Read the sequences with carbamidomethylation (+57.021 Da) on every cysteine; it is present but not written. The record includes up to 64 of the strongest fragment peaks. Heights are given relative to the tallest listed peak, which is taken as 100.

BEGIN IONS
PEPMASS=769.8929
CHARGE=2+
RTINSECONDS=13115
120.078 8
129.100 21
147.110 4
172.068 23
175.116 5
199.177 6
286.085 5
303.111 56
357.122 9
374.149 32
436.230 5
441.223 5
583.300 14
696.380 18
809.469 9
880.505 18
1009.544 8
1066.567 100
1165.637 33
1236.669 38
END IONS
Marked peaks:
- 120.078: immonium F
- 172.068: b2
- 175.116: y1
- 286.085: b3-NH3
- 303.111: b3
- 357.122: b4-NH3
- 374.149: b4
- 436.230: y3
- 583.300: y4
- 696.380: y5
- 809.469: y6
- 880.505: y7
- 1009.544: y8
- 1066.567: y9
- 1165.637: y10
- 1236.669: y11
Rank 1: NGMAVGEAILFFNR - 99%
Chemical formula: C69H107N19O19S
Precursor error: +0.1 ppm
Explained intensity: 91%
Protein match: L-threonine aldolase (ltaE, Q88R13)
Precursor neutral mass: 1537.771 Da
Order not shown by the fragments: N1-G2, F12-N13

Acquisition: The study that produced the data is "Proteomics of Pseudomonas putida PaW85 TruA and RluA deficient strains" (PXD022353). This sample is of Pseudomonas putida KT2440 origin. The digestion used trypsin. Mass spectrometer used: LTQ Orbitrap XL.